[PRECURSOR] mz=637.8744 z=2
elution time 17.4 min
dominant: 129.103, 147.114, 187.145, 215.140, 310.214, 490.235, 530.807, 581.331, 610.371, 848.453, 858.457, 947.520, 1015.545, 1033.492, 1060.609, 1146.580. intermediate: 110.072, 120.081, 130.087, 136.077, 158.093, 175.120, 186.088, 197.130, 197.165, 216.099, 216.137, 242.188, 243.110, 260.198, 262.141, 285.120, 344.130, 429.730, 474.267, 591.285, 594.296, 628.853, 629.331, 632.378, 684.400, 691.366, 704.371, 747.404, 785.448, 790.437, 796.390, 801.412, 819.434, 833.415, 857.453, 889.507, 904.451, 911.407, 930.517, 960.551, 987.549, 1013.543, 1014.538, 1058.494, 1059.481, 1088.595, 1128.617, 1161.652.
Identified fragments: {"y1 +K": 147.11, "y2 +L": 260.20, "y5 +RSE": 632.38, "y6 +D": 747.40, "y7 +T": 848.45, "y8 +V": 947.52, "y8^2": 474.27, "y9 +I": 1060.61, "y9^2": 530.81, "y10 +T": 1161.65, "y10^2": 581.33, "b2 +IT": 215.14, "b9": 1015.55, "y1-H2O": 129.10, "y1-NH3": 130.09, "y2-H2O": 242.19, "b2-H2O": 197.13, "b3-H2O": 310.21, "a2": 187.15, "a9": 987.55}
Best hit: ITIVTDRSELK
Confidence: 0.99
Modifications: none; Chemical formula: C55H99N15O19; Calculated mass: 1273.7242 Da; Share of listed intensity explained: 49%; From protein: Thioredoxin reductase (trxB, Q6LYN1); Position in protein: 166-176; Residues the ladder does not order: R7-E9
Probably mixed in: NAGAAVVNISTEK (2+, m/z 637.34): b2 186.09, b3 243.11, y6 691.37, y7 790.44, y8 889.51, y11 1088.60

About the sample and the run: The study covers Nitratidesulfovibrio vulgaris str. Hildenborough and Methanococcus maripaludis S2. The digest was prepared with trypsin. Data were collected with HCD fragmentation on Orbitrap Exploris 480.